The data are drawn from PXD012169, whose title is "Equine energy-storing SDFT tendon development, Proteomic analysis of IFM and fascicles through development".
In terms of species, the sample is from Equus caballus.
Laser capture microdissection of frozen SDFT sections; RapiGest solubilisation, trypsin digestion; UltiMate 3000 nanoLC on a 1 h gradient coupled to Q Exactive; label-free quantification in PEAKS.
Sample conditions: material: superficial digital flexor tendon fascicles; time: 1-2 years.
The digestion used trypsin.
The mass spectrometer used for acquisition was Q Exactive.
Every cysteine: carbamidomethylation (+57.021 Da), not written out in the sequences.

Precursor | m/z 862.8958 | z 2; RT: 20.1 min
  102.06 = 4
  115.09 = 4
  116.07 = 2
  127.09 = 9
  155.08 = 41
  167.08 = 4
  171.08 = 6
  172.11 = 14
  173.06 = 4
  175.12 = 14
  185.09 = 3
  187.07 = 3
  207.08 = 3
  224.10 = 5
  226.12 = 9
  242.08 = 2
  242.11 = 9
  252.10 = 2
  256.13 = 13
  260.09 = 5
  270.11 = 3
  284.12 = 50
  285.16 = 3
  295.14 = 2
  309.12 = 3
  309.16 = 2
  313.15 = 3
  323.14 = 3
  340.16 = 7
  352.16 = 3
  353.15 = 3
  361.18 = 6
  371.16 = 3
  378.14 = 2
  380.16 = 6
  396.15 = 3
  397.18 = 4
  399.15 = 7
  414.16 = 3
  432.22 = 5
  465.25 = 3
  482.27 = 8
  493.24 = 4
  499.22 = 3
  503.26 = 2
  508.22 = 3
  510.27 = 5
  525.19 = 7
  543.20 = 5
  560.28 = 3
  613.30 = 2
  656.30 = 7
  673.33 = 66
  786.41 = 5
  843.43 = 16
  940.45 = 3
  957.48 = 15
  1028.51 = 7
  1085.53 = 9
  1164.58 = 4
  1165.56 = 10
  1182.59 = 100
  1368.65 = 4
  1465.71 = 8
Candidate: DGSPGEPGANGLP[Oxidation]GAAGER
Match probability: 90%
Calculated monoisotopic mass: 1723.7762 Da | Precursor mass error: +0.5 ppm | Intensity explained: 84% | Bond coverage: 16 of 18 | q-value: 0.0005 | Protein match: Collagen type III alpha 1 chain (COL3A1, A0A9L0T3T3) | Protein's organism: Equus caballus | Neutral mass: 1723.777 Da
Assigned peaks:
102.06,E immonium
127.09,int. PG-CO
155.08,int. PG
167.08,int. SP-H2O
171.08,int. P[Oxidation]G
173.06,b2+
175.12,y1+
185.09,int. SP
187.07,int. GE
224.10,int. GSP-H2O
226.12,int. PGA
242.08,b3-H2O+
242.11,int. GSP
260.09,b3+
284.12,int. PGE
285.16,int. NGL
313.15,int. P[Oxidation]GAA
340.16,int. PGAN
361.18,y3+
371.16,int. SPGE
396.15,b5-H2O+
397.18,int. PGANG
414.16,b5+
432.22,y4+
499.22,int. P[Oxidation]GAAGE
503.26,y5+
510.27,int. PGANGL
525.19,b6-H2O+
543.20,b6+
560.28,y6+
656.30,y7-NH3+
673.33,y7+
786.41,y8+
843.43,y9+
940.45,y10-NH3+
957.48,y10+
1028.51,y11+
1085.53,y12+
1164.58,y13-H2O+
1165.56,y13-NH3+
1182.59,y13+
1368.65,y15+
1465.71,y16+